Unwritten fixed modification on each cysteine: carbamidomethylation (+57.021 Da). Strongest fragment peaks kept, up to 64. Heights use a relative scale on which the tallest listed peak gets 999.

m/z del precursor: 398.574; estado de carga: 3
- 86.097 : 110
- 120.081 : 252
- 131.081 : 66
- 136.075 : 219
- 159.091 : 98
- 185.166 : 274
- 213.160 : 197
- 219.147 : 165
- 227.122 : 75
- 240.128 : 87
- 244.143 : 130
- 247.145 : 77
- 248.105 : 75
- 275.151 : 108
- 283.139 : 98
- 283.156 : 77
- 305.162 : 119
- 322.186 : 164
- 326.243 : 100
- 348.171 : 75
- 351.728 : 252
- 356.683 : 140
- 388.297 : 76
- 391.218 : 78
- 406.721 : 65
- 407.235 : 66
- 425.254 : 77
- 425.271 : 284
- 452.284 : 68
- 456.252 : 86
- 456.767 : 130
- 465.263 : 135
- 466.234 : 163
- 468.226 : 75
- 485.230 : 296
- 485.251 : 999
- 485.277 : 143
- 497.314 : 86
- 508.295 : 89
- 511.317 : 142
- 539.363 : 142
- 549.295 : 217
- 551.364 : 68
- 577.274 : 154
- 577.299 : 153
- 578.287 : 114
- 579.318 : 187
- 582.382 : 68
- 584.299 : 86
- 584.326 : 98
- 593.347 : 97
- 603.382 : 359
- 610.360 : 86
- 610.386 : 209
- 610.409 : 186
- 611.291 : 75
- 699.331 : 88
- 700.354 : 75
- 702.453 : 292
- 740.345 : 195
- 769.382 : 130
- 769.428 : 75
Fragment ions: y2 322.186, y3 485.251, y4 584.326, b2 213.160, b3 326.243, b5 539.363, b6 610.386, y2-NH3 305.162, y3-NH3 468.226, a2 185.166, imm L/I 86.097, imm F 120.081, imm Y 136.075
Possible peptides:
#1 LVLVNAVYFR (firm, 99%)
Formula: C58H92N14O13
Monoisotopic mass: 1192.6968 Da
Bonds covered: 6 of 9
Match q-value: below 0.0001
Taxon: Homo sapiens
Measured neutral mass: 1192.700 Da
Residues whose order the peaks leave open: L1-V2, V4-N5, F9-R10

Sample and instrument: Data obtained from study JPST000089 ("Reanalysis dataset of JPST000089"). The sample was sourced from Homo sapiens. The sample: strain: TIG-120; material: dermal fibroblast cells. Proteins were digested with trypsin. The instrument in this experiment was TripleTOF 5600.